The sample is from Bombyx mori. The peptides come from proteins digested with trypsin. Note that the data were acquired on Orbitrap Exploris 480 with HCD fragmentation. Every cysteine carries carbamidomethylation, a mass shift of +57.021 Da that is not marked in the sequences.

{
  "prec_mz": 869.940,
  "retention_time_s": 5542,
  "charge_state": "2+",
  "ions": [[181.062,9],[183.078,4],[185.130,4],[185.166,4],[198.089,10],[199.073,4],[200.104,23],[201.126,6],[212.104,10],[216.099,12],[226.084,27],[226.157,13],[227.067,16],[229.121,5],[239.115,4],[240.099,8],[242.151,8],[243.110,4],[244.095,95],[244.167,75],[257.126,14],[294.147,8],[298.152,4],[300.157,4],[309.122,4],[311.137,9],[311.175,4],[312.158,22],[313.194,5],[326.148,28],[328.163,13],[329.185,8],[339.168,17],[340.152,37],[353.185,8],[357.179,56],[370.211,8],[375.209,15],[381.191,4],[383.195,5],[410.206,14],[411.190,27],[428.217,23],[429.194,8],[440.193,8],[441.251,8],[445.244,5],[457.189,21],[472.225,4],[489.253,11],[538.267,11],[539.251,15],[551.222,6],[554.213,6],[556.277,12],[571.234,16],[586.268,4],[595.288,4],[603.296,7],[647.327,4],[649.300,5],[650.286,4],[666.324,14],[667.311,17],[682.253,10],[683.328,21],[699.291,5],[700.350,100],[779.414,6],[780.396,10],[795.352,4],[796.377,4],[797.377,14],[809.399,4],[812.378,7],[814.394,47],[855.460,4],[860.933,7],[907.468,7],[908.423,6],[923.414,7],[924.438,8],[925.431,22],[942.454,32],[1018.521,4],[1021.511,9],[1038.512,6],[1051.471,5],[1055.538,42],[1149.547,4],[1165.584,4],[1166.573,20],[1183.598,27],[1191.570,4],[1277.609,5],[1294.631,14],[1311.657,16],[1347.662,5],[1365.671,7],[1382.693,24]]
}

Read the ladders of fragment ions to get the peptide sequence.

The precursor has m/z 869.940 and charge 2+, which gives a neutral mass of 1737.865 Da.

From a start of water plus a proton (19.018), the y ions read from the C-terminal end:
y2 244.167: +225.149 = a gap that may be K + P (this step gives no order)
y3 375.209: +131.042 = M
y4 489.253: +114.044 = N
y5 603.296: +114.043 = N
y6 700.350: +97.054 = P
y7 814.394: +114.044 = N
y8 942.454: +128.060 = Q
y9 1055.538: +113.084 = L/I
y10 1183.598: +128.060 = Q
y11 1311.657: +128.059 = Q
y12 1382.693: +71.036 = A
MH+ exceeds the last y ion by 356.18, corresponding to an unresolved gap

In the b series, reading runs from the N-terminus and begins at a proton (1.007):
b2 244.095: +243.088 = a gap that may be D + Q, or E + N, or G + W (this step gives no order)
b3 357.179: +113.084 = L/I
b4 428.217: +71.038 = A
b5 556.277: +128.060 = Q

That gives <gap 243.088>LAQQLQNPNNM<gap 225.149>; these steps do not settle the rest. Read L as L or I.

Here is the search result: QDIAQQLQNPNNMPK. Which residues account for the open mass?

243.088 = QD (calculated 243.086)
225.149 = PK (calculated 225.148)
The peptide's calculated mass is 1737.847 Da.

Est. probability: 99%
Assigned peaks:
- y(2), 244.167
- y(3), 375.209
- y(4), 489.253
- y(5), 603.296
- y(6), 700.350
- y(7), 814.394
- y(8), 942.454
- y(9), 1055.538
- y(10), 1183.598
- y(11), 1311.657
- y(12), 1382.693
- b(2), 244.095
- b(3), 357.179
- b(4), 428.217
- b(5), 556.277
- y(2)-H2O, 226.157
- y(4)-NH3, 472.225
- y(5)-NH3, 586.268
- y(6)-NH3, 683.328
- y(8)-NH3, 925.431
- y(9)-NH3, 1038.512
- y(10)-NH3, 1166.573
- y(11)-NH3, 1294.631
- y(12)-NH3, 1365.671
- b(2)-H2O, 226.084
- b(2)-NH3, 227.067
- b(3)-H2O, 339.168
- b(3)-NH3, 340.152
- b(4)-H2O, 410.206
- b(4)-NH3, 411.190
- b(5)-H2O, 538.267
- b(5)-NH3, 539.251
- b(6)-H2O, 666.324
- b(6)-NH3, 667.311
- b(7)-H2O, 779.414
- b(7)-NH3, 780.396
- b(8)-H2O, 907.468
- b(9)-H2O, 1021.511
- a(2), 216.099
- a(3), 329.185
- prec-H2O++, 860.933
- int(IA), 185.130
- int(AQ), 200.104
- int(DI-CO), 201.126
- int(NP), 212.104
- int(DI), 229.121
- int(QL), 242.151
- int(QN), 243.110
- int(QQ), 257.126
- int(DIA), 300.157
- int(NPN), 326.148
- int(AQQ), 328.163
- int(QQL), 370.211
- int(NPNN), 440.193
- int(IAQQ), 441.251
- int(PNNM), 457.189